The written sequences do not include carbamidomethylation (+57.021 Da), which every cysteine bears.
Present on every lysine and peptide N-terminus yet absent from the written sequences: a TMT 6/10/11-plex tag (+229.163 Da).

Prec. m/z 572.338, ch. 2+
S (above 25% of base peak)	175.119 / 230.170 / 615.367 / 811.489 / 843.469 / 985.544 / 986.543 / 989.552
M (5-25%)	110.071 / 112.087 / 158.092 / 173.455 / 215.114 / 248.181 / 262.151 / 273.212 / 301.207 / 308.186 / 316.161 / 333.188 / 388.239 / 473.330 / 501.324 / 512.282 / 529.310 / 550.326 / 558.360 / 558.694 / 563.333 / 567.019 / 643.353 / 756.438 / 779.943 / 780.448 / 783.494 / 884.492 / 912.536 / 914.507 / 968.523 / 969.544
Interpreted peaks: 175.12 -> y1 +R, 333.19 -> y3 +TG, 529.31 -> y5 +PV, 643.35 -> y6 +N, 756.44 -> y7 +I, 843.47 -> y8 +S, 301.21 -> b1 +A, 388.24 -> b2 +S, 501.32 -> b3 +I, 615.37 -> b4 +N, 811.49 -> b6 +PV, 912.54 -> b7 +T, 158.09 -> y1-NH3, 215.11 -> y2-NH3, 316.16 -> y3-NH3, 512.28 -> y5-NH3, 273.21 -> a1, 473.33 -> a3, 783.49 -> a6, 563.33 -> precursor-H2O++, 112.09 -> imm. R-NH3, 230.17 -> cleaved tag
ID: ASINPVTGR 99%
Modifications: only the fixed ones
Formula: C46[13C]4H87N14[15N]O15
Explained intensity: 54%
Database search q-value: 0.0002
Protein: Chaperone Ric-8A (RIC8A, Q9NPQ8)
Residues: 451-459

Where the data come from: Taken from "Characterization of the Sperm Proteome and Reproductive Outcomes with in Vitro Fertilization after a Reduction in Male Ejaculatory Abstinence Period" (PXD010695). Organism of origin: Homo sapiens. Recorded for this sample: material: sperm from semen; clinical group: normal. Protein cleavage by trypsin. Note that the data were acquired on Orbitrap Fusion with HCD fragmentation.